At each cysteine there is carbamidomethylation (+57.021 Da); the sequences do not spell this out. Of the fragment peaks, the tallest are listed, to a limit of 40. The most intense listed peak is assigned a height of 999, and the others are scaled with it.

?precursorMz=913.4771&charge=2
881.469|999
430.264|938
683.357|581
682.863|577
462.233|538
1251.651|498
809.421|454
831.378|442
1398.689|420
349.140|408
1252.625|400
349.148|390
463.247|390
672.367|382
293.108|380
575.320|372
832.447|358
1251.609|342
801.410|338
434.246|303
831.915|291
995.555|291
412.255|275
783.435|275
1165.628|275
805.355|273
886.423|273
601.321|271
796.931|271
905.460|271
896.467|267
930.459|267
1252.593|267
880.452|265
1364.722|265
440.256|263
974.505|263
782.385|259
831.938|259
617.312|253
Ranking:
- YANIIEELAHAGNPSVK - near certain
Formula: C81H128N22O26 | Calculated mass: 1824.9370 Da | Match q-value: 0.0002 | Protein's organism: Candidatus Lokiarchaeum | Observed mass: 1824.940 Da | Residues whose order the peaks leave open: A2-N3, E6-L8, G12-N13, P14-K17
Peak annotations: y4 at 430.26, y6 at 601.32, y7 at 672.37, y8 at 809.42, y9 at 880.45, y12 at 1251.65, y13 at 1364.72, y13++ at 682.86, y16++ at 831.94, b3 at 349.15, b4 at 462.23, b5 at 575.32, y4-H2O at 412.26, y12-H2O++ at 617.31, b15-NH3++ at 782.39, b16-NH3++ at 831.92, y16++ isotope at 832.45

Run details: The sample is from Candidatus Lokiarchaeum ossiferum. Mild formaldehyde crosslinking, detergent lysis, anti-Lokiactin or IgG magnetic-bead IP; on-bead LysC/trypsin digestion, C18 StageTips; nanoLC (Aurora C18, 60 min gradient) on timsTOF HT in DDA-PASEF mode; FragPipe label-free quantification. Conditions of this sample: material: formaldehyde-crosslinked cell lysate; treatment: anti-Lokiactin antibody pull-down; extract: immunoprecipitation, on-bead digest. Protease for the digest: trypsin. The mass spectrometer was timsTOF HT.